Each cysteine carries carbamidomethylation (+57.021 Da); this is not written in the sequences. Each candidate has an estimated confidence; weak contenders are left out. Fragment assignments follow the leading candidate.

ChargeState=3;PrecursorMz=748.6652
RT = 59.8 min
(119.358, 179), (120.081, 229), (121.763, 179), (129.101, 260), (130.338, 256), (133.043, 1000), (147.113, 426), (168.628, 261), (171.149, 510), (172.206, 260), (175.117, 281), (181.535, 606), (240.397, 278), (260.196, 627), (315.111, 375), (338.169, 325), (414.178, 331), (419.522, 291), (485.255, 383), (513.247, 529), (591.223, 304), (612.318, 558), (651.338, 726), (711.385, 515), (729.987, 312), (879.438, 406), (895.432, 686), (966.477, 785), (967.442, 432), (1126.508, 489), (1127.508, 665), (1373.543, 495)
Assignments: Imm-F 120.081; y1-H2O 129.101; Imm-C(cam) 133.043; y1 147.113; a2 171.149; y2 260.196; int(GPC) 315.111; int(VGPC) 414.178; a5 485.255; b5 513.247; b6 612.318; y5 651.338; b7 711.385; y7 879.438; y8 966.477; y9 1126.508; y9 13C 1127.508
Best match: VVGPCVVCSCCSDIDFELK (almost certain)
Modifications: only the fixed ones | Elemental formula: C93H150N24O32S4 | Precursor mass error: +0.3 ppm | Explained intensity: 63% | Cleavages seen: 9 of 18 | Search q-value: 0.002 | Protein's organism: Mus musculus | Precursor neutral mass: 2242.974 Da | Order taken from the database: V1-C5, C8-C10, D13-I14, D15-E17

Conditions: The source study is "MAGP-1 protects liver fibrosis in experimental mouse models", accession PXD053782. Organism: Mus musculus. Sample details: material: liver extracellular matrix scaffold; genotype: wild type (Mfap2+/+ littermate); treatment: carbon tetrachloride (CCl4) injection; time: 8 weeks of CCl4; extract: decellularized insoluble matrix, in-solution digest. Digestion enzyme: trypsin. Acquired on LTQ Orbitrap Elite with HCD.